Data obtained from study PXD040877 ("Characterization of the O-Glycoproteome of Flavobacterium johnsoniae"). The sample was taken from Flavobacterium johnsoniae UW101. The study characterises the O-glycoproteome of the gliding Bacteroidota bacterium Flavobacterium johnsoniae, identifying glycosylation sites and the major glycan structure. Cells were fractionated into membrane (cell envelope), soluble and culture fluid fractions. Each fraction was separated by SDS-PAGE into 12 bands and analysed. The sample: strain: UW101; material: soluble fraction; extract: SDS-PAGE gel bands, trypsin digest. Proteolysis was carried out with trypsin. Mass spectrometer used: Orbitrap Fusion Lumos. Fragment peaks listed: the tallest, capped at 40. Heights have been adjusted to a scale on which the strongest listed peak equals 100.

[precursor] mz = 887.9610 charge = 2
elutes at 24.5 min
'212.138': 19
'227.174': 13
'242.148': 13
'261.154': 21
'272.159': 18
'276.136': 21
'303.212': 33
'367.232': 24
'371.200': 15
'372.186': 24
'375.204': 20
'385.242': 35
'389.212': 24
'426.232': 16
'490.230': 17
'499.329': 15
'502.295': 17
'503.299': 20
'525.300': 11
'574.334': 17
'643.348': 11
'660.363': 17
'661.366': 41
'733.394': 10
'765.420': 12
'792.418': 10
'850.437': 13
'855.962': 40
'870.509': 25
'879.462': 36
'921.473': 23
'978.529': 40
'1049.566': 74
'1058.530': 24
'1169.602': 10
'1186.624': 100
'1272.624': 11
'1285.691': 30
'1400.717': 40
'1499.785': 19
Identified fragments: 303.21 y2 +RK | 765.42 y6 | 879.46 y7 +N | 978.53 y8 +V | 1049.57 y9 +A | 1186.62 y10 +H | 1285.69 y11 +V | 643.35 y11^2+ | 1400.72 y12 +D | 1499.79 y13 +V | 276.14 b2 +M(+15.99)K | 375.20 b3 +V | 490.23 b4 +D | 1169.60 y10-NH3 | 212.14 b2-CH4SO | 426.23 b4-CH4SO | 525.30 b5-CH4SO | 733.39 b7-CH4SO | 855.96 prec-CH4SO^2+ | 371.20 internal-VDR
Proposed peptides:
  M(+15.99)KVDVHAVNFTVDRK, firm
Modifications: oxidation on M1
Chemical formula: C77H127N23O23S
Theoretical neutral mass: 1773.9196 Da
Error: -6.8 ppm
Bonds covered: 9 of 14
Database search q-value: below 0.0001
Stretches of unproven order: M1-K2, F10-D13, R14-K15